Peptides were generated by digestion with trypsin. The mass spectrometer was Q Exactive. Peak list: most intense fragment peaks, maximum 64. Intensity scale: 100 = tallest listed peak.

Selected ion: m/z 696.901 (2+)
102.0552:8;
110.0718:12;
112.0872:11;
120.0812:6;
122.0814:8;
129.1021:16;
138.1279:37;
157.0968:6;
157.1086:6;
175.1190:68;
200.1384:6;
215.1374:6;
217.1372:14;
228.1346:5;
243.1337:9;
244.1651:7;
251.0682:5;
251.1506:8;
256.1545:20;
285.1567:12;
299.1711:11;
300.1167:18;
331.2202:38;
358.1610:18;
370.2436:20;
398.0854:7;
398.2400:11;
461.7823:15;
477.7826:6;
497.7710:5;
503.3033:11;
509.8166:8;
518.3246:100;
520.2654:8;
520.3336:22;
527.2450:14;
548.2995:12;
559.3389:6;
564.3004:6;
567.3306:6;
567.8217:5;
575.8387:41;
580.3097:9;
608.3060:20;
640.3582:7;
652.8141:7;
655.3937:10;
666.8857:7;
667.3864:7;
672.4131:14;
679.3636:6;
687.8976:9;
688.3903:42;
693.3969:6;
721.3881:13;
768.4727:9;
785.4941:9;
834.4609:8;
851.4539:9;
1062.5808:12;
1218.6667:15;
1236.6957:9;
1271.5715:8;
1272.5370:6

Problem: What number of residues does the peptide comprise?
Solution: The peptide is 11 residues long.

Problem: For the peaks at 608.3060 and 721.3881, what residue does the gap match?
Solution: The gap amounts to 113.0821; the matching residue is leucine or isoleucine (L/I) at residue mass 113.0841.

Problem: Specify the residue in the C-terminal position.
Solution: R = arginine.

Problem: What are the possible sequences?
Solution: IEDLHLLVERR
Confidence: firm
Alternatives: none close

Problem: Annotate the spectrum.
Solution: 175.1190 [y1] | 331.2202 [y2] | 672.4131 [y5] | 785.4941 [y6] | 461.7823 [y7^2] | 518.3246 [y8^2] | 575.8387 [y9^2] | 640.3582 [y10^2] | 243.1337 [b2] | 358.1610 [b3] | 608.3060 [b5] | 721.3881 [b6] | 1062.5808 [b9] | 157.1086 [y1-H2O] | 655.3937 [y5-NH3] | 768.4727 [y6-NH3] | 509.8166 [y8-NH3^2] | 567.3306 [y9-NH3^2] | 215.1374 [a2] | 580.3097 [a5] | 693.3969 [a6] | 687.8976 [parent-H2O^2] | 688.3903 [parent-NH3^2] | 251.1506 [internal LH] | 102.0552 [immonium E] | 110.0718 [immonium H] | 112.0872 [immonium R-NH3]

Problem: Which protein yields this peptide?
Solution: Autotaxin (Enpp2, Q9R1E6), residues 440 to 450.

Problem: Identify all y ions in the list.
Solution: y1, y2, y5, y6, y7, y8, y9 and y10.

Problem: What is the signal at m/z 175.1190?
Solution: m/z 175.1190 is due to y1, that is, the last residue (R), charge 1+.

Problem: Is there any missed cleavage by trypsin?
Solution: Count: 1. Location: after R10.